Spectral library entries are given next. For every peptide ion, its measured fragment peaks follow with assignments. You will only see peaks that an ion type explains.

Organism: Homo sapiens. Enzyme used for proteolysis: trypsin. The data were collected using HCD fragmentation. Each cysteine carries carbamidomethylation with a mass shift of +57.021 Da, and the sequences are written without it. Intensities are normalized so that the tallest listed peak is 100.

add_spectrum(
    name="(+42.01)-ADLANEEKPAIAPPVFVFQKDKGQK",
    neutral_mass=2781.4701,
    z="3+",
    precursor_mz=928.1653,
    moz=[101.071,102.055,120.081,129.102,130.086,141.102,147.112,169.097,201.123,229.118,244.092,258.144,282.180,294.180,300.155,314.169,332.192,342.165,353.217,369.176,373.134,387.186,413.202,441.249,444.170,460.287,527.244,575.312,612.839,656.287,703.406,710.897,750.418,750.923,759.426,785.328,794.941,795.447,831.463,922.486,935.530,978.536,999.574,1077.597,1081.514,1207.644,1221.152,1224.675,1265.634,1420.782,1421.796,1517.843],
    rel=[4,5,23,43,13,5,28,21,10,4,8,8,17,32,12,20,19,68,16,12,10,10,46,16,4,35,5,8,9,27,10,5,11,15,100,10,13,17,13,5,38,23,10,14,15,4,8,18,40,12,18,23],
    label=["Q immonium","E immonium","F immonium","y1-H2O","y1-NH3","int. PA-CO","y1","int. PA","int. DL-CO","int. DL","int. NE","y2-NH3","int. PAI","int. PPV","int. DLA","a3","y3","b3","int. PAIA","int. EEK-H2O","int. NEE","int. EEK","b4","int. PPVF","int. ANEE","y4","b5","y5","y10 2+","b6","y6","y12 2+","y13-H2O 2+","y13-H2O 2+ iso1","y13 2+","b7","y14 2+","y14 2+ iso1","y7","precursor-NH3 3+","y17 2+","y8","y18 2+","y9","b10","y10-NH3","y22 2+","y10","b12","y12","y12 iso1","y13"]
)
Est. probability: 0.99